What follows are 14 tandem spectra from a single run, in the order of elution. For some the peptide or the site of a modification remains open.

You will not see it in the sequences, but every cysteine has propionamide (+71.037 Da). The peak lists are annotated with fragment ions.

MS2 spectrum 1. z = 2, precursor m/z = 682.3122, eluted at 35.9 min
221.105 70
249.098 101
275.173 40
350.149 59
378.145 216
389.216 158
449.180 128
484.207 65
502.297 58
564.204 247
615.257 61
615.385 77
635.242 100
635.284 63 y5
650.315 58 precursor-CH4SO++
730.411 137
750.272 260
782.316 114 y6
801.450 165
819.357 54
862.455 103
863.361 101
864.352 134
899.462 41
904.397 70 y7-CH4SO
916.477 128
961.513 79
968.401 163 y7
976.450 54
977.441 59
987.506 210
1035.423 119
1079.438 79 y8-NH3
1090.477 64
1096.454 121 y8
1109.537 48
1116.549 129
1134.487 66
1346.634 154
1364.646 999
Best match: GPIQWM(ox)ACENK [fairly confident]
Mods: oxidation on M6 | Order not fixed by the main ion series: G1-I3, A7-K11

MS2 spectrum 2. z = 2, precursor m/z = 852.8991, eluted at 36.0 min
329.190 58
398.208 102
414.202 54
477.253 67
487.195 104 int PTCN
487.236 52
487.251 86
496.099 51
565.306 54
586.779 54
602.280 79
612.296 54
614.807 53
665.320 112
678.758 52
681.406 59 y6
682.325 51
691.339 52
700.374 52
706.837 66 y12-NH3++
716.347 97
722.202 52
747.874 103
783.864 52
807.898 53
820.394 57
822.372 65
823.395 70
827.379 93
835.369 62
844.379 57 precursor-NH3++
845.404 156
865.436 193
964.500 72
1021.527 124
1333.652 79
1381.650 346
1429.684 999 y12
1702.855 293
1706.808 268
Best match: TCPTCNDFHGLVQK [tentative]

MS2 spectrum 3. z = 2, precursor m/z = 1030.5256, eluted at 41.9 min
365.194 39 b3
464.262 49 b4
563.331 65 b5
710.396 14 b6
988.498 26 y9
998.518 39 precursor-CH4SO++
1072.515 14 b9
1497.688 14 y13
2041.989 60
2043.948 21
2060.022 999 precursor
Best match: NLHVVFTM(ox)NPSSEGLKDR [fairly confident]
Mods: oxidation on M8 | Order not fixed by the main ion series: N1-H3, T7-N9, P10-R18

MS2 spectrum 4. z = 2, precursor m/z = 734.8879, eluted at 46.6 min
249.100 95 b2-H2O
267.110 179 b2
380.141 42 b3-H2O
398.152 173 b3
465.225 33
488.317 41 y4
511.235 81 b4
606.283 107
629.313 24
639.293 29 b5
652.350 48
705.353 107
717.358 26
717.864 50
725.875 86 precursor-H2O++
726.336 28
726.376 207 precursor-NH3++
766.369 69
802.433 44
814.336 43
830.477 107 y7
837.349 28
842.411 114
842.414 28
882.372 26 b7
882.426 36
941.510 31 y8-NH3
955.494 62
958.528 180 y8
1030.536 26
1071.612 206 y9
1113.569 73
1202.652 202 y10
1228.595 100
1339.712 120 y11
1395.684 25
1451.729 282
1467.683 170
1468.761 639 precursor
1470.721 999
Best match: EHMIQNEVSILR [confident]
Mods: none | Order not fixed by the main ion series: N6-E7, S9-R12

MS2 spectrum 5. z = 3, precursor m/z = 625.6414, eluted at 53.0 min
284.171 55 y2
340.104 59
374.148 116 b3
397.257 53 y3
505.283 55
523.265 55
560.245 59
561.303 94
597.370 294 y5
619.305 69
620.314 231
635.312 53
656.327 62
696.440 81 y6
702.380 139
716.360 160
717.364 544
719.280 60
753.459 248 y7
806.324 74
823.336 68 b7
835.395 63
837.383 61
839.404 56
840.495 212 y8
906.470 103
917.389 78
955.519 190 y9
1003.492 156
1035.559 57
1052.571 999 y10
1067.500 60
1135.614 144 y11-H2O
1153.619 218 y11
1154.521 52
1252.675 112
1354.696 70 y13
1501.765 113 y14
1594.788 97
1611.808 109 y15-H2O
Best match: NMQFSNTPDSGVSLLHK [confident]
Mods: none | Order not fixed by the main ion series: N1-Q3, S5-N6, S13-L14, H16-K17

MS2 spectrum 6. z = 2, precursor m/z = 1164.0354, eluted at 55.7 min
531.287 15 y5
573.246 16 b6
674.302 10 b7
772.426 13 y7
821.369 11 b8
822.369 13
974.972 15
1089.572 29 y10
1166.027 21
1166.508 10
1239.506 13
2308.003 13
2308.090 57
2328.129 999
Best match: EAGDTVTFQCDPGYQLQGQAK [fairly confident]
Mods: only the fixed ones | Order not fixed by the main ion series: E1-V6, Q9-D11, P12-Y14, Q15-L16, Q17-K21

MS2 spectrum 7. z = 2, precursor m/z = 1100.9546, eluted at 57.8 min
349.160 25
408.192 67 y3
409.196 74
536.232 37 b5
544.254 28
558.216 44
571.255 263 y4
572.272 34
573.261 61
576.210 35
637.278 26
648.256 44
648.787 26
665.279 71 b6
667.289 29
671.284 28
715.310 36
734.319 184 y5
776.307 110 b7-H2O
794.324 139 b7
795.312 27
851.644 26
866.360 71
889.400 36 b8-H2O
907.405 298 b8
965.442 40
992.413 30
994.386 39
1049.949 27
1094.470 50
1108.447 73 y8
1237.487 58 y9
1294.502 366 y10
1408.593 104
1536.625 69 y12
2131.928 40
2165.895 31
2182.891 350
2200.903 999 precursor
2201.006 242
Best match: AFTSEEELGENEMYYCSK [confident]
Mods: only the fixed ones | Order not fixed by the main ion series: A1-E5, N11-M13, C16-K18

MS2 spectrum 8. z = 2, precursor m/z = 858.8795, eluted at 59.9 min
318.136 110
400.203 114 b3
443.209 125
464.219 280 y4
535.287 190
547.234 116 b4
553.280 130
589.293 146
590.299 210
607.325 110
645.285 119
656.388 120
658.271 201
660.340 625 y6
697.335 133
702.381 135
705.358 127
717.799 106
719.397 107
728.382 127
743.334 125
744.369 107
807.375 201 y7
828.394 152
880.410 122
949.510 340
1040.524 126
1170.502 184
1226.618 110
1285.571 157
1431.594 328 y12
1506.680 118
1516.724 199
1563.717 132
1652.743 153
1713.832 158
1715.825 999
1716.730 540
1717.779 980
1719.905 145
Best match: VWNM(ox)DTFM(ox)PVGEMK [fairly confident]
Mods: oxidation on M4 and oxidation on M8 | Order not fixed by the main ion series: V1-W2, D5-F7, P9-V10, G11-K14

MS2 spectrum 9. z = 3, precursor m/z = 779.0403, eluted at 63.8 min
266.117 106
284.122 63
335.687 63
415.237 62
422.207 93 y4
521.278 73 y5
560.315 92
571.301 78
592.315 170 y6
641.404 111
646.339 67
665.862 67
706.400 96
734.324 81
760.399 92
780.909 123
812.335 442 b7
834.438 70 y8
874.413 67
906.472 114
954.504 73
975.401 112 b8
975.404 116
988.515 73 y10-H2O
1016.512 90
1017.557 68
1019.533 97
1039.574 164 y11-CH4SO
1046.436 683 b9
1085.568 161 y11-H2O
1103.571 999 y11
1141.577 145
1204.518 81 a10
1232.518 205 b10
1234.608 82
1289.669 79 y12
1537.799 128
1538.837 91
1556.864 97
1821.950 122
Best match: HLCGDTNYAWPTAEIAVM(ox)GAK [fairly confident]
Mods: oxidation on M18 | Order not fixed by the main ion series: H1-N7, P11-A13, E14-I15, M18-K21

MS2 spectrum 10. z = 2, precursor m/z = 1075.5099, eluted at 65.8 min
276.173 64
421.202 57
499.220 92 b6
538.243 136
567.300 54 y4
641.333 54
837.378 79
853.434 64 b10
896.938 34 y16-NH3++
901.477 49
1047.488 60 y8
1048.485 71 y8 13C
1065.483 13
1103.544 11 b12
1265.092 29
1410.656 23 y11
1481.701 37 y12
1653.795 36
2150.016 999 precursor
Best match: AGPDSAGIALYSHEDVCVFK [fairly confident]
Mods: only the fixed ones | Order not fixed by the main ion series: A1-A6, G7-I8, Y11-S12, H13-V16, C17-K20

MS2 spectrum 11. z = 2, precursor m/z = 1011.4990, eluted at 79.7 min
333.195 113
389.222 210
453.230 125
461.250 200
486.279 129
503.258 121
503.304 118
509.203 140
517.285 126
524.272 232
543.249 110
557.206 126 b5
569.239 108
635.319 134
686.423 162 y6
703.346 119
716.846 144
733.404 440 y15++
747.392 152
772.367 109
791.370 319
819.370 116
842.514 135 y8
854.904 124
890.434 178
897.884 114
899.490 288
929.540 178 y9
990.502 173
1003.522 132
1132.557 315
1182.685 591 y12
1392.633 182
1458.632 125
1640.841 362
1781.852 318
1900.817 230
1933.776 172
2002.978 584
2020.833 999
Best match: (pyro)-QAAECGPEPGVSGVGELIVR [fairly confident]
Mods: cyclisation to pyroglutamate on the N-terminus | Order not fixed by the main ion series: Q1-C5, G6-E8, P9-V11, G13-V14, G15-R20

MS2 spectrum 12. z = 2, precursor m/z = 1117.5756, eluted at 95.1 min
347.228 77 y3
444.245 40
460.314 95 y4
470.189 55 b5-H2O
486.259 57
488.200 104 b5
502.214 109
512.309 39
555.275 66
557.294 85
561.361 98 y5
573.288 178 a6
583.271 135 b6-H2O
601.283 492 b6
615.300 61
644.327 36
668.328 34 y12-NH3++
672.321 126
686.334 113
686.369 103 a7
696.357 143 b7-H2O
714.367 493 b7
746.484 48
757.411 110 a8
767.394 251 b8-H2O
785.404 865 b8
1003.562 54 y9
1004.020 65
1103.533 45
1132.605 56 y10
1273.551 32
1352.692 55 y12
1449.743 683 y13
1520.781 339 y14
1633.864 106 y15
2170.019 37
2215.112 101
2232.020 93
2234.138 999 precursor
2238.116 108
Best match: EVSDGIIAPGYEEEALTILSK [confident]
Mods: none | Order not fixed by the main ion series: E1-G5, G10-Y11, E13-L16, L19-K21

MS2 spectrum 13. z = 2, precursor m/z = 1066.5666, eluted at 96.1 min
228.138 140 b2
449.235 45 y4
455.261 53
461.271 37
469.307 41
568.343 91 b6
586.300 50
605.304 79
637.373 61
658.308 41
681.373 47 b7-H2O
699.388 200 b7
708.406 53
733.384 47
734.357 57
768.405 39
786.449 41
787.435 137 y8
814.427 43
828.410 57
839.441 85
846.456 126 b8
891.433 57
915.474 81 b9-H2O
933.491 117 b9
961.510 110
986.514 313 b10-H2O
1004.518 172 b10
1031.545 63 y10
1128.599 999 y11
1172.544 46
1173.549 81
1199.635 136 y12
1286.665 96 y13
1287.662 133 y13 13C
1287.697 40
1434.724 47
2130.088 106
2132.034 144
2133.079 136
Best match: INVVAAMFSAPPFPAAVSSQK [fairly confident]
Mods: none | Order not fixed by the main ion series: I1-N2, V3-A6, P12-F13, P14-V17, S18-K21

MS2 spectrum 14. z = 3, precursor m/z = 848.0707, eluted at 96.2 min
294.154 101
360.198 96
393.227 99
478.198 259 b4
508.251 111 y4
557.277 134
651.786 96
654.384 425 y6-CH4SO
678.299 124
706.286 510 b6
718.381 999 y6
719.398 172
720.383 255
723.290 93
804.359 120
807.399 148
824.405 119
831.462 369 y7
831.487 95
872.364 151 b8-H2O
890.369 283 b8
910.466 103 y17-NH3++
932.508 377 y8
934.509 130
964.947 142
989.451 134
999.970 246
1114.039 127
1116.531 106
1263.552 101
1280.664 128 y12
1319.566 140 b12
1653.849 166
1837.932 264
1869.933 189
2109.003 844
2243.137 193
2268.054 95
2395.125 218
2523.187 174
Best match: QFDSPMPSPFQGGSFTLPLDVM(ox)K [fairly confident]
Mods: oxidation on M22 | Order not fixed by the main ion series: Q1-S4, P5-M6, P7-S8, P9-Q11, G13-F15, P18-L19, D20-K23

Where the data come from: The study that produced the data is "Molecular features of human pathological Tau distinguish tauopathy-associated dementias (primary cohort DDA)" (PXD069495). The origin of the sample is Homo sapiens. Recorded for this sample: material: cerebral cortex; clinical group: chronic traumatic encephalopathy; extract: sarkosyl-insoluble fraction. Enzyme: trypsin. These spectra were measured on timsTOF Pro.